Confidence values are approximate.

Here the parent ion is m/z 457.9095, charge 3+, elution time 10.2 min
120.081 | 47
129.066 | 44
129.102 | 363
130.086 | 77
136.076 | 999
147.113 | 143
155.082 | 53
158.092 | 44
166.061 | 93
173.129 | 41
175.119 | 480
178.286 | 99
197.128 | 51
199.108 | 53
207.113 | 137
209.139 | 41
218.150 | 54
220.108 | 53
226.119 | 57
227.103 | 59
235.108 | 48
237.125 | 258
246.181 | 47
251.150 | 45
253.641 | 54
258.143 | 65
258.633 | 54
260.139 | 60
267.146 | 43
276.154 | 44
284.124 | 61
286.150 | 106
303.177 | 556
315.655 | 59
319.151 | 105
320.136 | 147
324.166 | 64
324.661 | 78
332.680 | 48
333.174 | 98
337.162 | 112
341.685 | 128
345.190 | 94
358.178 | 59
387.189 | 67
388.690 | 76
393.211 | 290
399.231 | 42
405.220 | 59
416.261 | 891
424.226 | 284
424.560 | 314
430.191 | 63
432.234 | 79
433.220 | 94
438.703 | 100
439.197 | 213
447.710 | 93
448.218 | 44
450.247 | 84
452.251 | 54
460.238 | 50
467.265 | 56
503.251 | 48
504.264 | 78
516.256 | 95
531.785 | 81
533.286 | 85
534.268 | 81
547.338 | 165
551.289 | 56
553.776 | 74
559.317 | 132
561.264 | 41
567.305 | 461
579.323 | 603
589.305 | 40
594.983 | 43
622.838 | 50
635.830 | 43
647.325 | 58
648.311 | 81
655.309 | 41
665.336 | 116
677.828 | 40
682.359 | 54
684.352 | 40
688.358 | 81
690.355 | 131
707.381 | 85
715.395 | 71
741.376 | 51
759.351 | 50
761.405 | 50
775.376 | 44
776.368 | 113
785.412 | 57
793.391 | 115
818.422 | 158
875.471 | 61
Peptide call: QAHLTNQYIQR
Posterior probability: 99%
PTMs: none; Molecular formula: C59H94N20O18; Calculated mass: 1370.7055 Da; Precursor mass error: +0.9 ppm; Matched intensity: 48%; Cleavages seen: 8 of 10; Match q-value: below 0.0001
Peak assignments:
y1 +R: 175.119
y2 +Q: 303.177
y3 +I: 416.261
y4 +Y: 579.323
y5 +Q: 707.381
b3 +QAH: 337.162
b4 +L: 450.247
b5 +T: 551.289
b5^2: 276.154
b6 +N: 665.336
b6^2: 333.174
b7 +Q: 793.391
y1-NH3: 158.092
y2-NH3: 286.150
y3-NH3: 399.231
y5-NH3: 690.355
b3-H2O: 319.151
b3-NH3: 320.136
b4-H2O: 432.234
b4-NH3: 433.220
b5-H2O: 533.286
b5-NH3: 534.268
b5-H2O^2: 267.146
b6-H2O: 647.325
b6-NH3: 648.311
b6-H2O^2: 324.166
b6-NH3^2: 324.661
b7-H2O: 775.376
b7-NH3: 776.368
b7-NH3^2: 388.690
int. HL: 251.150
immonium Y: 136.076
Probable co-eluting peptide: GAPEGVIDR [z=2] - b2 129.066, b3 226.119, y5 559.317, y6 688.358, y7 785.412

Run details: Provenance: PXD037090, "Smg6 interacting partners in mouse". The sample was prepared from Mus musculus. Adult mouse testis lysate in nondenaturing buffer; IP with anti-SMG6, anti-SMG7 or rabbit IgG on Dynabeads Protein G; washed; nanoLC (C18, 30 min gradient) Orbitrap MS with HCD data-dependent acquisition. Experimental condition: material: chromatoid body from testis; genotype: Smg6 germ-cell conditional knockout (Ngn3-Cre); extract: DDX4 immunoprecipitation (chromatoid body isolation). Peptides were generated by digestion with trypsin. Spectra were recorded on LTQ Orbitrap Elite using HCD fragmentation.